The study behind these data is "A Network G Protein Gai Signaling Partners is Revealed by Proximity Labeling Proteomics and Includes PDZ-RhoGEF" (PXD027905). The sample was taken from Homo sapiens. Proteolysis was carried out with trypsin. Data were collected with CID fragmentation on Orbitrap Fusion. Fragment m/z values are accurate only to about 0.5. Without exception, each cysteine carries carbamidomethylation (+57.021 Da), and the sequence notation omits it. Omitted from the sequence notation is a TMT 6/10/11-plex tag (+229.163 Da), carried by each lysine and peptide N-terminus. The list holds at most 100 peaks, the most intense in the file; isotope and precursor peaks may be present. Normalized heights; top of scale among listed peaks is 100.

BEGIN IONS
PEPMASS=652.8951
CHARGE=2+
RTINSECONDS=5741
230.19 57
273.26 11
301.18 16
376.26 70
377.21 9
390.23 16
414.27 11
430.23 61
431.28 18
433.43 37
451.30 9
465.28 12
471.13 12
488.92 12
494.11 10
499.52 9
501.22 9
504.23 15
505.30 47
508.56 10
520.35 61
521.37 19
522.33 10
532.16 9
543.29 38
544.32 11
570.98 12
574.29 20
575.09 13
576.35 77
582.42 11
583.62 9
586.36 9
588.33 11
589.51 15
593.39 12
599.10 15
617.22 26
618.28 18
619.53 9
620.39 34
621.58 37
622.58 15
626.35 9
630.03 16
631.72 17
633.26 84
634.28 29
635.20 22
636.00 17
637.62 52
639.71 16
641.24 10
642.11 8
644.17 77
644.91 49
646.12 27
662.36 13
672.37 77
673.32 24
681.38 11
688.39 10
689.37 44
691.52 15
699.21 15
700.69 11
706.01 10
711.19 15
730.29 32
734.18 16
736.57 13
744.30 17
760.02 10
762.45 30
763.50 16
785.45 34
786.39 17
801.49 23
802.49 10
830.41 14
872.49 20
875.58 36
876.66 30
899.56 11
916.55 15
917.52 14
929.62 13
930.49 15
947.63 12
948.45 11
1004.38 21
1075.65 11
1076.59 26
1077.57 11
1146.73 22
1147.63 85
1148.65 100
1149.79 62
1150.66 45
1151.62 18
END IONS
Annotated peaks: 273.26 -> a1; 301.18 -> b1; 376.26 -> y1; 377.21 -> y1 M+1; 430.23 -> b2; 431.28 -> b2 M+1; 433.43 -> y2; 520.35 -> y3; 521.37 -> y3 M+1; 543.29 -> b3; 544.32 -> b3 M+1; 633.26 -> y4; 634.28 -> y4 M+1; 644.17 -> precursor-18(2+); 672.37 -> b4; 673.32 -> b4 M+1; 762.45 -> y5; 763.50 -> y5 M+1; 785.45 -> b5; 786.39 -> b5 M+1; 872.49 -> b6; 875.58 -> y6
Sequence: AELEISGK
Confidence: 99%
Elemental formula: C52[13C]8H103N11[15N]2O18 | Calculated monoisotopic mass: 1303.7753 Da | Mass error: +0.3 ppm | Intensity explained: 33%